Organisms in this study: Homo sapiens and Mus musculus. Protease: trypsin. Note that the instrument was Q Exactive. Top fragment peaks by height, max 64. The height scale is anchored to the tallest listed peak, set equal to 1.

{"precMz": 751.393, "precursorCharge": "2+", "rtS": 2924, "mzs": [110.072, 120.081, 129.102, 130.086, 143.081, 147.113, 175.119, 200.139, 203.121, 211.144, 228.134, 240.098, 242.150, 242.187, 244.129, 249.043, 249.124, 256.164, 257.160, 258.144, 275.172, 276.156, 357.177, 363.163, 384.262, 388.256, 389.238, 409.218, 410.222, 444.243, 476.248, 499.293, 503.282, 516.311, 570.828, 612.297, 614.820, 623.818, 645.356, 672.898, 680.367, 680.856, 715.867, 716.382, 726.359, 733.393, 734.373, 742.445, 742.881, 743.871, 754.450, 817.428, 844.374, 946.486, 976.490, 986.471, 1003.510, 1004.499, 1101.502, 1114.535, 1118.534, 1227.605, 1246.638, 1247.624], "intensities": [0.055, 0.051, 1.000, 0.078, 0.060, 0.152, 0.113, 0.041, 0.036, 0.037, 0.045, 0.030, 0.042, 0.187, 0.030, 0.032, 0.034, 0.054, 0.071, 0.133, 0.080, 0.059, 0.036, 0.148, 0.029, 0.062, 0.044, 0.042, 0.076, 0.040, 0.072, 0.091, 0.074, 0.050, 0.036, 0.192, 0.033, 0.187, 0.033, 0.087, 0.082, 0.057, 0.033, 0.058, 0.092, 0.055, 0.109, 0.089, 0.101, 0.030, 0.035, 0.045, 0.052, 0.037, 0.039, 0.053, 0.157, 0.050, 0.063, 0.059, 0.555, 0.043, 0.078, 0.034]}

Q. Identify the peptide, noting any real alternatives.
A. AALKN[+0.9840]GETAEQLQK (high)

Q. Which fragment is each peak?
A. 147.113 -> y1; 275.172 -> y2; 388.256 -> y3; 516.311 -> y4; 645.356 -> y5; 716.382 -> y6; 817.428 -> y7; 409.218 -> y7^2; 946.486 -> y8; 1003.510 -> y9; 1118.534 -> y10; 1246.638 -> y11; 623.818 -> y11^2; 680.367 -> y12^2; 715.867 -> y13^2; 143.081 -> b2; 256.164 -> b3; 384.262 -> b4; 499.293 -> b5; 986.471 -> b10; 1114.535 -> b11; 1227.605 -> b12; 129.102 -> y1-H2O; 130.086 -> y1-NH3; 257.160 -> y2-H2O; 258.144 -> y2-NH3; 1101.502 -> y10-NH3; 614.820 -> y11-H2O^2; 742.881 -> precursor-NH3^2; 242.150 -> internal QL; 242.187 -> internal LK; 244.129 -> internal KN[+0.9840]

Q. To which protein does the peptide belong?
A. Protein mono-ADP-ribosyltransferase PARP4 (PARP4, Q9UKK3, Homo sapiens), residues 306 to 319.

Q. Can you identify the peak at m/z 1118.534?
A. m/z 1118.534 is y10: the last 10 residues (NGETAEQLQK), charge 1+.